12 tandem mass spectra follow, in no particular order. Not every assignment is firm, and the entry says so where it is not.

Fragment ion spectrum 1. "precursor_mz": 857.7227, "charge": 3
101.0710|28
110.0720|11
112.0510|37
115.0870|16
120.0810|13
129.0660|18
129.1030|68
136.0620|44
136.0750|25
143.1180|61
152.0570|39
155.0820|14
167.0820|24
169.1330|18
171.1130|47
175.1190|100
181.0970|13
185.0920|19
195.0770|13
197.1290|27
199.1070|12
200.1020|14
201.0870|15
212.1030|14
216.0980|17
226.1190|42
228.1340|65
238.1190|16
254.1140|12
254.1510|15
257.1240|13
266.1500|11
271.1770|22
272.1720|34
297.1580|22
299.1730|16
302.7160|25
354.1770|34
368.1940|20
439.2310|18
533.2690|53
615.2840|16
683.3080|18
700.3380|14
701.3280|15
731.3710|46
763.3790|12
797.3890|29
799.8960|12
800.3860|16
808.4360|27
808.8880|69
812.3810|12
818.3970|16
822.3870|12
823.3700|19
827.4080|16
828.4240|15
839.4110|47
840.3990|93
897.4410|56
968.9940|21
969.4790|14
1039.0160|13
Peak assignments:
  175.1190 y(1)
  533.2690 y(5)
  731.3710 y(7)
  812.3810 y(15)²⁺
  171.1130 b(2)
  228.1340 b(3)
  299.1730 b(4)
  800.3860 y(8)-H3PO4
  897.4410 y(9)-H3PO4
  763.3790 y(15)-H3PO4²⁺
  827.4080 y(16)-H3PO4²⁺
  968.9940 y(19)-H3PO4²⁺
  439.2310 b(6)-H3PO4
  143.1180 a(2)
  271.1770 a(4)
  200.1020 int. GAA
  101.0710 imm(Q)
Best candidate: GLGAAS[+79.9663]PSVQSLQGDKPS[+79.9663]PTPSSSR (confidence 85%)
Mods: phosphorylation on S6 and phosphorylation on S18
Matched intensity: 35%
Protein match: non-specific serine/threonine protein kinase (stk-57, V5IM78)
Measured neutral mass: 2570.146 Da
Residues the ladder does not order: G1-L2, A5-Q10, S11-S18, P19-T20, P21-S24

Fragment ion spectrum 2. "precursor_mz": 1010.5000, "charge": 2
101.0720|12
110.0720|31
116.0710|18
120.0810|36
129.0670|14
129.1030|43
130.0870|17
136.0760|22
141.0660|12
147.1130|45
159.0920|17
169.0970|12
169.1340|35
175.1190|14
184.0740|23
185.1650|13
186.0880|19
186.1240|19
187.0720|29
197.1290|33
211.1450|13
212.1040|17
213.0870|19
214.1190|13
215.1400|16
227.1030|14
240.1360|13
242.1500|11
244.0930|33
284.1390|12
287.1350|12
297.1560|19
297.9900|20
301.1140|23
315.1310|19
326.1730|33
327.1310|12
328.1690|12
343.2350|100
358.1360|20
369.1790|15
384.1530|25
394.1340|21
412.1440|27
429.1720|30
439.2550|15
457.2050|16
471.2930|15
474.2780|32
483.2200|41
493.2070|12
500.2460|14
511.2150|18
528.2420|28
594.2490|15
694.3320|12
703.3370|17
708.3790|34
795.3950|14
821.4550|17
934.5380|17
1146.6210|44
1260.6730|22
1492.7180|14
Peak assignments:
  147.1130 y(1)
  343.2350 y(3)
  474.2780 y(4)
  708.3790 y(6)
  821.4550 y(7)
  934.5380 y(8)
  1146.6210 y(10)
  1260.6730 y(11)
  129.0670 b(2)
  186.0880 b(3)
  315.1310 b(4)
  429.1720 b(5)
  528.2420 b(6)
  129.1030 y(1)-H2O
  130.0870 y(1)-NH3
  412.1440 b(5)-NH3
  511.2150 b(6)-NH3
  101.0720 a(2)
  287.1350 a(4)
  500.2460 a(6)
  244.0930 int. GGE
  301.1140 int. GEN
  326.1730 int. PDL
  327.1310 int. NPD
  328.1690 int. MPV
  358.1360 int. GGEN
  439.2550 int. PDLI
  120.0810 imm(F)
Best candidate: AGGENVTMNPDLISFMPVK (confidence 99%)
Mods: none
Matched intensity: 53%
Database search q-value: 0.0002
Protein match: Tyrosine--tRNA ligase, mitochondrial (cyt-18, P12063)
Measured neutral mass: 2018.985 Da
Residues the ladder does not order: A1-G2, T7-M8, P10-D11, S14-F15, P17-V18

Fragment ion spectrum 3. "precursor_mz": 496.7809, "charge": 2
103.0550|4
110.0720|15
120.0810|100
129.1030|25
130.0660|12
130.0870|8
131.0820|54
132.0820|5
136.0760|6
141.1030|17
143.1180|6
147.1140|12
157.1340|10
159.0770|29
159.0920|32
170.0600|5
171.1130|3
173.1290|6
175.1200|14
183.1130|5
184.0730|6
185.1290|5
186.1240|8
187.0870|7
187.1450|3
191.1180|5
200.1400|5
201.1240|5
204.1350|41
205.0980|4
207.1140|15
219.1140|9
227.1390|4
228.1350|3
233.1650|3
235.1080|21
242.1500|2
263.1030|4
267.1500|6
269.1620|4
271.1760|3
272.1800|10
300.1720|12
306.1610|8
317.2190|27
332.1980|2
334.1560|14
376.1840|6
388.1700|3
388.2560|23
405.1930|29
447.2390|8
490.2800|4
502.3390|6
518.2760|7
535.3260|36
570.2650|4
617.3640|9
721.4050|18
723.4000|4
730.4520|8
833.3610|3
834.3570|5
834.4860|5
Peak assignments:
  147.1140 y(1)
  204.1350 y(2)
  317.2190 y(3)
  388.2560 y(4)
  535.3260 y(5)
  721.4050 y(6)
  834.4860 y(7)
  159.0770 b(2)
  129.1030 y(1)-H2O
  130.0870 y(1)-NH3
  186.1240 y(2)-H2O
  131.0820 a(2)
  143.1180 int. IG-CO
  157.1340 int. AL-CO
  171.1130 int. IG
  185.1290 int. AL
  191.1180 int. FA-CO
  219.1140 int. FA
  242.1500 int. AIG
  300.1720 int. LW
  306.1610 int. WF-CO
  332.1980 int. FAI
  334.1560 int. WF
  405.1930 int. WFA
  447.2390 int. LWF
  518.2760 int. ALWF
  120.0810 imm(F)
  159.0920 imm(W)
Best candidate: SALWFAIGK (confidence 99%)
Mods: none
Matched intensity: 69%
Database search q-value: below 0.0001
Protein match: Apoptosis-inducing TAF9-like domain 1 family protein (NCU03629, Q1K7Q5)
Measured neutral mass: 991.547 Da
Residues the ladder does not order: S1-A2

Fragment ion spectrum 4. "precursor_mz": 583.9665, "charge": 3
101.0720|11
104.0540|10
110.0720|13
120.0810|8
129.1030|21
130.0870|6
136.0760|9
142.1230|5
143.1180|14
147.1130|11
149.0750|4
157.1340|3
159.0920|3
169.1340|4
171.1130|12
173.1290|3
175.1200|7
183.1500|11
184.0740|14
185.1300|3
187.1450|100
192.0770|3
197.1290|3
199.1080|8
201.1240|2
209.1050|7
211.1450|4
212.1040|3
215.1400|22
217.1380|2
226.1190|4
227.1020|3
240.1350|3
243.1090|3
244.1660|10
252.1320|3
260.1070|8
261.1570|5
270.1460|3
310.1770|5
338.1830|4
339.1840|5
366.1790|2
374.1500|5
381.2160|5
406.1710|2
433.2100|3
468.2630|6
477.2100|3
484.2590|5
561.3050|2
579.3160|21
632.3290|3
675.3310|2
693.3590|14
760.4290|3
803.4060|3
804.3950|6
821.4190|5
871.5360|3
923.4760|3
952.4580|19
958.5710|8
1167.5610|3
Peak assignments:
  147.1130 y(1)
  261.1570 y(2)
  632.3290 y(5)
  760.4290 y(6)
  923.4760 y(7)
  1167.5610 y(9)
  199.1080 b(2)
  129.1030 y(1)-H2O
  130.0870 y(1)-NH3
  675.3310 y(11)-H2O²⁺
  171.1130 a(2)
  136.0760 imm(Y)
Best candidate: TPIASLDEYKEEINK (confidence 90%)
Mods: none
Matched intensity: 17%
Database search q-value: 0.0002
Protein match: methionine--tRNA ligase (NCU07451, Q7SF04)
Measured neutral mass: 1748.878 Da
Residues the ladder does not order: T1-P2, I3-L6, D7-E8, E11-I13

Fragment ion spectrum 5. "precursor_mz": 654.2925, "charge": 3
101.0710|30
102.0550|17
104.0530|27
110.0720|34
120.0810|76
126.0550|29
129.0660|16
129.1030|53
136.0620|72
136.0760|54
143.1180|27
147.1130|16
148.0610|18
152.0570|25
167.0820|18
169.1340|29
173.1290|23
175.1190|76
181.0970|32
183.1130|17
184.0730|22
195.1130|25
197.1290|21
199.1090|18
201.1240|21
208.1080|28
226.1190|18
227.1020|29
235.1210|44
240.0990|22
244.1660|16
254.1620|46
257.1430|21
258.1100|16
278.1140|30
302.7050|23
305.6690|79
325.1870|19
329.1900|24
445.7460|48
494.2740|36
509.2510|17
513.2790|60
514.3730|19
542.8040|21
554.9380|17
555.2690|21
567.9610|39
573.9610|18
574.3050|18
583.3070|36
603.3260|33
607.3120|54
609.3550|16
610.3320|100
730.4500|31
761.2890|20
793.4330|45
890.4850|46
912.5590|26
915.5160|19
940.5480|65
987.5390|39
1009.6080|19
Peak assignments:
  175.1190 y(1)
  793.4330 y(7)
  890.4850 y(8)
  445.7460 y(8)²⁺
  987.5390 y(9)
  494.2740 y(9)²⁺
  542.8040 y(10)²⁺
  258.1100 b(3)-H3PO4
  104.0530 imm(M)
  110.0720 imm(H)
  120.0810 imm(F)
Best candidate: SS[+79.9663]TMGADFPPPPSPHSLR (confidence 30%) or S[+79.9663]STMGADFPPPPSPHSLR (confidence 30%) or SST[+79.9663]MGADFPPPPSPHSLR (confidence 25%)
Positional isomers that this scan does not fully resolve.
Protein match: GTPase FZO1 (uvs-5, Q7RXS3)
Measured neutral mass: 1959.856 Da

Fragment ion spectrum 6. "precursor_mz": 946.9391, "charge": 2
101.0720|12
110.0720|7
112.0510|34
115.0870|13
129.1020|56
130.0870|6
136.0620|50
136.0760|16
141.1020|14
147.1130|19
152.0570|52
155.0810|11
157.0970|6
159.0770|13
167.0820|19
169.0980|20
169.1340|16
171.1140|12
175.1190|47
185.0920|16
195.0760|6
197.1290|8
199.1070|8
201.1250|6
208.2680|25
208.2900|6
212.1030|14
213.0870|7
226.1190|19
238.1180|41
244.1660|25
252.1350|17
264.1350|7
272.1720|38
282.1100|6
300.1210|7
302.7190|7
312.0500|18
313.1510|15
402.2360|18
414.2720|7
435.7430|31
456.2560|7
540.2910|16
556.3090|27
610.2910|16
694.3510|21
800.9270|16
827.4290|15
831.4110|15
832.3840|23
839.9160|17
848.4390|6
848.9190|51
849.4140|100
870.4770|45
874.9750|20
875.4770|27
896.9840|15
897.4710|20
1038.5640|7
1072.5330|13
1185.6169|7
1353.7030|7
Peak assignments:
  147.1130 y(1)
  244.1660 y(2)
  556.3090 y(5)
  1072.5330 y(10)
  1185.6169 y(11)
  1353.7030 y(13)
  832.3840 y(15)²⁺
  129.1020 y(1)-H2O
  130.0870 y(1)-NH3
  212.1030 b(3)-H2O
  101.0720 a(2)
Best candidate: AGTET[+79.9663]PALSVESNPNTPK (confidence 90%)
Mods: phosphorylation on T5
Matched intensity: 17%
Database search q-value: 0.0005
Protein match: Uncharacterized protein (NCU04018, Q1K611)
Measured neutral mass: 1891.864 Da
Residues the ladder does not order: A1-T3, E4-T5, P6-A7, S9-N13, P14-T16

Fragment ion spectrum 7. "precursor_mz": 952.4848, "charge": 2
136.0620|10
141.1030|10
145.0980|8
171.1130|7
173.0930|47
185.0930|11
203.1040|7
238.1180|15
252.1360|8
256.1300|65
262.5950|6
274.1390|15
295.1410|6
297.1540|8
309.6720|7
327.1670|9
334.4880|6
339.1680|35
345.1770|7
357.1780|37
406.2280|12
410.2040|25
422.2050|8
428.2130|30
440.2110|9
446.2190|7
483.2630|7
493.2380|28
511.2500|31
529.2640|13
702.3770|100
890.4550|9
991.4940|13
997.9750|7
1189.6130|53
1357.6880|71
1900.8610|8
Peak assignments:
  406.2280 y(4)
  702.3770 y(7)
  890.4550 y(9)
  991.4940 y(10)
  1189.6130 y(12)
  1357.6880 y(14)
  173.0930 b(2)
  274.1390 b(3)
  446.2190 b(5)
  256.1300 b(3)-H2O
  357.1780 b(4)-H2O
  428.2130 b(5)-H2O
  529.2640 b(6)-H2O
  145.0980 a(2)
  185.0930 int. TT-H2O
  203.1040 int. TT
  297.1540 int. PAQ
  345.1770 int. ATTA
Best candidate: TATTATPAPTTSTPAQSATK (confidence 90%)
Mods: none
Matched intensity: 68%
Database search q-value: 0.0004
Protein match: Uncharacterized protein (NCU08374, Q7SGP1)
Measured neutral mass: 1902.955 Da
Residues the ladder does not order: T1-A2, T4-A5, P7-A8, P9-T10, S12-T13, P14-Q16, S17-K20

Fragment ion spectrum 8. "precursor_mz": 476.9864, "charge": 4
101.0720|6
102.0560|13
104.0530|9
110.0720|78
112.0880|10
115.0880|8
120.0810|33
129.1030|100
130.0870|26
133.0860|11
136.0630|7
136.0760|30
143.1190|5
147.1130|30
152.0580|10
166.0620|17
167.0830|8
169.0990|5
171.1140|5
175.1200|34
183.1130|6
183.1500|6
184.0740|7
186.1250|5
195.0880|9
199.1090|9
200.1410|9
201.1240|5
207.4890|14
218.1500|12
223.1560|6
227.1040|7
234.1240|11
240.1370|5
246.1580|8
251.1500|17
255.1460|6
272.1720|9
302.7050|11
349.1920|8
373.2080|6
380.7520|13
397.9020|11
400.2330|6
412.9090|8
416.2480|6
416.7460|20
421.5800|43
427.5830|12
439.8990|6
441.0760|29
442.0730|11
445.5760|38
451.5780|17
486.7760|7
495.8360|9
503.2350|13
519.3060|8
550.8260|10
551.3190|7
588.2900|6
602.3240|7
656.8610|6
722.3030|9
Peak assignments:
  147.1130 y(1)
  218.1500 y(2)
  349.1920 y(3)
  722.3030 y(6)
  588.2900 y(10)²⁺
  251.1500 b(2)
  129.1030 y(1)-H2O
  130.0870 y(1)-NH3
  200.1410 y(2)-H2O
  201.1240 y(2)-NH3
  223.1560 a(2)
  102.0560 imm(E)
  104.0530 imm(M)
  110.0720 imm(H)
Best candidate: IHGKLT[+79.9663]PEKVDEEMAK (confidence 90%)
Mods: phosphorylation on T6
Matched intensity: 35%
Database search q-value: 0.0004
Protein match: Vacuolar-sorting protein snf7 (vsp-3, Q871Y8)
Measured neutral mass: 1903.916 Da
Residues the ladder does not order: I1-H2, G3-T6, P7-V10, D11-E13

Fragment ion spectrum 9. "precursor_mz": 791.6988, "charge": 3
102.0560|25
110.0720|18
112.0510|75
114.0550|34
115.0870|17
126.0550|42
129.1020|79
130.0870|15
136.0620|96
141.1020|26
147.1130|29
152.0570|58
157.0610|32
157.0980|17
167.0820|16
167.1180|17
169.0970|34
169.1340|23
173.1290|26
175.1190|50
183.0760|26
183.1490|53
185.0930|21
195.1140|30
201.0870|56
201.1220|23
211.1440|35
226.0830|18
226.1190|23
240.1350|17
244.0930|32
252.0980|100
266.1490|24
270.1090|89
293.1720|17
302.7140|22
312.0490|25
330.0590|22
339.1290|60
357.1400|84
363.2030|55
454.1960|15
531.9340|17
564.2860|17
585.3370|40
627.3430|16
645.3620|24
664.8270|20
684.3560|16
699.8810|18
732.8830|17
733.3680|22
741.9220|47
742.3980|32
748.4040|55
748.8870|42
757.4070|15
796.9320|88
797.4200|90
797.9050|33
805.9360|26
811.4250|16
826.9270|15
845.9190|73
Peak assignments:
  147.1130 y(1)
  645.3620 y(6)
  114.0550 b(1)
  201.0870 b(2)
  129.1020 y(1)-H2O
  130.0870 y(1)-NH3
  627.3430 y(6)-H2O
  811.4250 y(8)-H3PO4
  664.8270 y(12)-H3PO4²⁺
  845.9190 y(16)-H3PO4²⁺
  183.0760 b(2)-H2O
  270.1090 b(3)-H2O
  357.1400 b(4)-H2O
  454.1960 b(5)-H2O
  266.1490 int. PPA
  363.2030 int. PPPA
  102.0560 imm(E)
Best candidate: [+42.0106]-ASSSPLPPPAPPRS[+79.9663]PS[+79.9663]PSGEKK (confidence 55%) or [+42.0106]-ASSS[+79.9663]PLPPPAPPRSPS[+79.9663]PSGEKK (confidence 10%) or [+42.0106]-ASS[+79.9663]SPLPPPAPPRSPS[+79.9663]PSGEKK (confidence 5%)
Positional isomers that this scan does not fully resolve.
Measured neutral mass: 2372.075 Da

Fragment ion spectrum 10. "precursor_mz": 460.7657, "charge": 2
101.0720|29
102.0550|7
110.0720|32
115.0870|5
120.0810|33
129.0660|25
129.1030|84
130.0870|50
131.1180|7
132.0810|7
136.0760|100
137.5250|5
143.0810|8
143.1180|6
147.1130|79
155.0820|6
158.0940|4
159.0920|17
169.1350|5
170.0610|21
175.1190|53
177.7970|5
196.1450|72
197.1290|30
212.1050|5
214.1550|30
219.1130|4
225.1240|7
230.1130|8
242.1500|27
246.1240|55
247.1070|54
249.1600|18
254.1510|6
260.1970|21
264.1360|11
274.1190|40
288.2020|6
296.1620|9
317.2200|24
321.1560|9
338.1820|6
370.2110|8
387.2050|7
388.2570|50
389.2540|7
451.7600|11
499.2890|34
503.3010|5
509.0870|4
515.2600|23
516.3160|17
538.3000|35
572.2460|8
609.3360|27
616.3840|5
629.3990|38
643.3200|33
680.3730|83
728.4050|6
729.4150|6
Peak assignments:
  147.1130 y(1)
  260.1970 y(2)
  317.2200 y(3)
  388.2570 y(4)
  516.3160 y(5)
  629.3990 y(6)
  129.1030 y(1)-H2O
  130.0870 y(1)-NH3
  499.2890 y(5)-NH3
  274.1190 b(2)-H2O
  387.2050 b(3)-H2O
  515.2600 b(4)-H2O
  643.3200 b(6)-H2O
  101.0720 a(1)
  264.1360 a(2)
  451.7600 precursor-H2O²⁺
  242.1500 int. AGL
  370.2110 int. LQAG
  136.0760 imm(Y)
Best candidate: QYLQAGLK (confidence 99%)
Mods: none
Matched intensity: 48%
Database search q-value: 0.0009
Protein match: Mitochondrial import inner membrane translocase subunit TIM44 (tim44, Q1K930)
Measured neutral mass: 919.517 Da
Residues the ladder does not order: Q1-Y2

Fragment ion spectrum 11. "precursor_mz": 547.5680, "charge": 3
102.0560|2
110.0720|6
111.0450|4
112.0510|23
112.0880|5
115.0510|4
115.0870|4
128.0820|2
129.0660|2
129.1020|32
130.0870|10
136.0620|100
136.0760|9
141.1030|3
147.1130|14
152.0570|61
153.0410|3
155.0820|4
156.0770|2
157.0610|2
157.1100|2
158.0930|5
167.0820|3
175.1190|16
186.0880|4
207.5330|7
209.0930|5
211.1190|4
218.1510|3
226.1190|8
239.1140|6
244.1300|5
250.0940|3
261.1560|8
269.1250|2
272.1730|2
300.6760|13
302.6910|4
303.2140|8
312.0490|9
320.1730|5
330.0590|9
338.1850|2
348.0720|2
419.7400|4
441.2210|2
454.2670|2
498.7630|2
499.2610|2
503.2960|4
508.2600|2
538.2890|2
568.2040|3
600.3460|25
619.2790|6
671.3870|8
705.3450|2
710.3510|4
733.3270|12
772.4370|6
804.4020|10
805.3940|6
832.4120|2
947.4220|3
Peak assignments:
  175.1190 y(1)
  303.2140 y(2)
  503.2960 y(4)
  600.3460 y(5)
  300.6760 y(5)²⁺
  671.3870 y(6)
  772.4370 y(7)
  115.0510 b(2)
  157.1100 y(1)-H2O
  158.0930 y(1)-NH3
  102.0560 imm(E)
  112.0880 imm(R-NH3)
Best candidate: GGSS[+79.9663]DAENATAPAEKR (confidence 50%) or GGS[+79.9663]SDAENATAPAEKR (confidence 30%) or GGSSDAENAT[+79.9663]APAEKR (confidence 10%)
Positional isomers that this scan does not fully resolve.
Protein match: calcium/calmodulin-dependent protein kinase (camk-1, V5IQT6)
Measured neutral mass: 1639.682 Da

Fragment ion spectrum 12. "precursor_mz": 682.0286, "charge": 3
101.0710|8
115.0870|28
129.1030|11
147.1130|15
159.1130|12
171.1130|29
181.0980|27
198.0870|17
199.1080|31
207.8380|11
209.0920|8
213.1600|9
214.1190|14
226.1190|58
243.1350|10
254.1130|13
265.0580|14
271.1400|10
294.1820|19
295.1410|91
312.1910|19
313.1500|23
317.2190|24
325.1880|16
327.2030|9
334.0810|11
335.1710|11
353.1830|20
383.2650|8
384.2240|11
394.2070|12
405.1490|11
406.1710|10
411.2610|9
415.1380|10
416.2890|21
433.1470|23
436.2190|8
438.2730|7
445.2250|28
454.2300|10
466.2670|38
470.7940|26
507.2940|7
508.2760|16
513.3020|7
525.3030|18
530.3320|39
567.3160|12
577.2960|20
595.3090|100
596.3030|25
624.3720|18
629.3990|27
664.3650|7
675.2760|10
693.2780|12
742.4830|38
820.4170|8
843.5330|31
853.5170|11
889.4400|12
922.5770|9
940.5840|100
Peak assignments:
  147.1130 y(1)
  317.2190 y(3)
  159.1130 y(3)²⁺
  416.2890 y(4)
  530.3320 y(5)
  629.3990 y(6)
  742.4830 y(7)
  843.5330 y(8)
  940.5840 y(9)
  470.7940 y(9)²⁺
  265.0580 b(2)
  129.1030 y(1)-H2O
  513.3020 y(5)-NH3
  922.5770 y(9)-H2O
  254.1130 b(3)-H3PO4
  334.0810 b(3)-H2O
  353.1830 b(4)-H3PO4
  433.1470 b(4)-H2O
  466.2670 b(5)-H3PO4
  595.3090 b(6)-H3PO4
  675.2760 b(6)-H2O
  820.4170 b(8)-H3PO4
  171.1130 int. GL
  181.0980 int. PT-H2O
  199.1080 int. PT
  213.1600 int. VL
  214.1190 int. VN
  226.1190 int. PQ
  243.1350 int. LE
  271.1400 int. NVG
  294.1820 int. PTL-H2O
  295.1410 int. PQS-H2O
  312.1910 int. PTL
  313.1500 int. PQS
  327.2030 int. LVN
  384.2240 int. NVGL
  411.2610 int. VPTL
  525.3030 int. PTLVN
  624.3720 int. PTLVNV
  101.0710 imm(Q)
Best candidate: S[+79.9663]PSVLEPQSVPTLVNVGLK (confidence 98%)
Mods: phosphorylation on S1
Matched intensity: 76%
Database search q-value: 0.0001
Protein match: Thiamine thiazole synthase (NCU06110, Q1K6I4)
Measured neutral mass: 2043.064 Da
Residues the ladder does not order: S1-P2, S3-V10, G17-L18

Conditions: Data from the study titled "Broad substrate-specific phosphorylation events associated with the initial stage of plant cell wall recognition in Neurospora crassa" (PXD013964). Sample species: Neurospora crassa. Protein cleavage by trypsin. Spectrometer: Q Exactive.